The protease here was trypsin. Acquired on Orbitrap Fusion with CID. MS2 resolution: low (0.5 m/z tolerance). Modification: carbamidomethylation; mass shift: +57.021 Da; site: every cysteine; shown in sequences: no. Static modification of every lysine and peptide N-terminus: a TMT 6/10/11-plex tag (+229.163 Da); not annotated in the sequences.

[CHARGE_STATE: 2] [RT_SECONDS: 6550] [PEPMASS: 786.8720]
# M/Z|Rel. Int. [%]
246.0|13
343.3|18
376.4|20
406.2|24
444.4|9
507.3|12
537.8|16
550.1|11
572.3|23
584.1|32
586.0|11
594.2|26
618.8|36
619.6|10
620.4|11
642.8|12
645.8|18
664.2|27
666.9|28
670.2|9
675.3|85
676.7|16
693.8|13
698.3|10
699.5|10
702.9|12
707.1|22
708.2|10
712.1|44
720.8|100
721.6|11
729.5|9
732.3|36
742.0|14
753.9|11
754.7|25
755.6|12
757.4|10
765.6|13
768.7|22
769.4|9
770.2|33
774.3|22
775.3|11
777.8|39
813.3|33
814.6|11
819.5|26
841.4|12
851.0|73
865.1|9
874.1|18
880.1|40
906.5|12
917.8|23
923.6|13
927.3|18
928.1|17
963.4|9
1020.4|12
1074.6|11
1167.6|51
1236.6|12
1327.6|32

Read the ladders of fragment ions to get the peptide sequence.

The 2+ precursor at m/z 786.8720 corresponds to a neutral mass of 1571.729 Da.

For the y series, read from the C-terminus and start from water plus a proton (19.018):
y2 246.0: +227.0 = a gap that may be A + R, or L/I + N, or Q + V (this step gives no order)
y3 406.2: +160.2 = C(+57.02)
y ion 841.4: +435.2 = unidentified residues
Intact peptide (MH+) less the final y ion: 731.3 = unidentified residues

Reading the b ions from the N-terminus, with a proton (1.007) as the start:
b1 343.3: +342.3 = L/I with the terminal +229.16
b2 444.4: +101.1 = T
b ion 572.3: +127.9 = a gap that may be Q, or A + G (this step gives no order)
b ion 732.3: +160.0 = C(+57.02)
b ion 819.5: +87.2 = S
b ion 906.5: +87.0 = S
b ion 963.4: +56.9 = G
b ion 1020.4: +57.0 = G
b ion 1167.6: +147.2 = F
b ion 1327.6: +160.0 = C(+57.02)
Difference between MH+ less water and the last b ion: 227.1 = a gap that may be A + R, or L/I + N, or Q + V (this step gives no order)

The steps fix LT<gap 127.9>CSSGGFC<gap 227.0>, where a mass stands for residues that they leave open. L = Leu or Ile.

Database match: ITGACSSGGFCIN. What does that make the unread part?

- GA: calculated 128.059, observed 127.9
- IN: calculated 227.127, observed 227.0
Calculated mass 1571.728 Da; observed 1571.729 Da.

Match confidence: 99%
What each peak is:
246.0: y2
343.3: b1
406.2: y3
444.4: b2
572.3: b4
732.3: b5
777.8: precursor-H2O++
819.5: b6
841.4: y8
906.5: b7
963.4: b8
1020.4: b9
1167.6: b10
1327.6: b11